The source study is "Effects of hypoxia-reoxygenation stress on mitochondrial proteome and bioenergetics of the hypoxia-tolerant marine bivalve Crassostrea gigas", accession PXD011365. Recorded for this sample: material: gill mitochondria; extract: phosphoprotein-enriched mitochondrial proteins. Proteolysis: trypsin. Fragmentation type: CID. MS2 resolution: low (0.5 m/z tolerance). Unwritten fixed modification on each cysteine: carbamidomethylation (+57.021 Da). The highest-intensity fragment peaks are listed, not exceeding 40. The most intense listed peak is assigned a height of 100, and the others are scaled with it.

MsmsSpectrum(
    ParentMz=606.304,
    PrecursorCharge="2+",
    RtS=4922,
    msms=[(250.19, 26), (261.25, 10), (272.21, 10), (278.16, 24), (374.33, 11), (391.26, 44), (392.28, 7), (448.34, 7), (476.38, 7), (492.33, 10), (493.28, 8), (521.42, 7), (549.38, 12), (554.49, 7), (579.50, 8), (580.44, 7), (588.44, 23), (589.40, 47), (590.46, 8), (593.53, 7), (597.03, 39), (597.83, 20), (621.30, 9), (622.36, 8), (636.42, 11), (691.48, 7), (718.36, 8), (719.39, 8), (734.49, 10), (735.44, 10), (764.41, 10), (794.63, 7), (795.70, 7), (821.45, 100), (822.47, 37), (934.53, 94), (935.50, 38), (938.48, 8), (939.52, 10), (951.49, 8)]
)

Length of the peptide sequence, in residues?
10 residues long.

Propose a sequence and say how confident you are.
NYLGQDFINK
P(correct): 99%

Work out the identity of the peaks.
a2: 250.19
y2: 261.25
b2: 278.16
y3: 374.33
b3: 391.26
b3 M+1: 392.28
b4: 448.34
y4: 521.42
y9 2+: 549.38
prec-H2O 2+: 597.03
y5: 636.42
b6: 691.48
y6: 764.41
y7: 821.45
y7 M+1: 822.47
y8: 934.53
y8 M+1: 935.50
b8: 951.49

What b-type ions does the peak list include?
b2, b3, b4, b6 and b8.

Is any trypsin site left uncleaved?
None.